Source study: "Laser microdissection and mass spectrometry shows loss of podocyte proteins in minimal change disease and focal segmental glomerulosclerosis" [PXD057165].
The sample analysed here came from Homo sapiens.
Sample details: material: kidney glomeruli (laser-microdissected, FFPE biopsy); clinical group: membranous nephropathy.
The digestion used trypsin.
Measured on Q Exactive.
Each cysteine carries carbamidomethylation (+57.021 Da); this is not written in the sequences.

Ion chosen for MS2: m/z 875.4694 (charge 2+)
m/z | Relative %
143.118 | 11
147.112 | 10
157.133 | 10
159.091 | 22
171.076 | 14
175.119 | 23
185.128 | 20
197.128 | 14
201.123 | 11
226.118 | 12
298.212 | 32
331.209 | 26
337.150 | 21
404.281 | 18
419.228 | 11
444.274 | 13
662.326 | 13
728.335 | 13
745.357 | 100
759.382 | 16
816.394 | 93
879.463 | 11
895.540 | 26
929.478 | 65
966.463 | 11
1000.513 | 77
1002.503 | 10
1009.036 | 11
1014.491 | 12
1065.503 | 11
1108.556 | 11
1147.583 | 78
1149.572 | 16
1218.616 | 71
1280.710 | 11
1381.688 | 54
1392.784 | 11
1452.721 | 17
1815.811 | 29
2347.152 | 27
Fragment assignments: [(157.133, "a(2)"), (175.119, "y(1)"), (185.128, "b(2)"), (298.212, "b(3)"), (331.209, "y(2)"), (419.228, "int. LAYA"), (728.335, "y(6)-17"), (745.357, "y(6)"), (816.394, "y(7)"), (929.478, "y(8)"), (1000.513, "y(9)"), (1147.583, "y(10)"), (1218.616, "y(11)"), (1381.688, "y(12)"), (1452.721, "y(13)")]
Call: ALLAYAFALAGNQDK[Formyl]R
Reliability: 90%
Runners-up: nothing close
Mods: formylation on K15 | Calculated monoisotopic mass: 1748.9210 Da | Bonds covered: 11 of 15 | Protein: Alpha-2-macroglobulin (A2M, P01023) | Protein's organism: Homo sapiens | Precursor neutral mass: 1748.924 Da | Order not shown by the fragments: A1-L2, G11-D14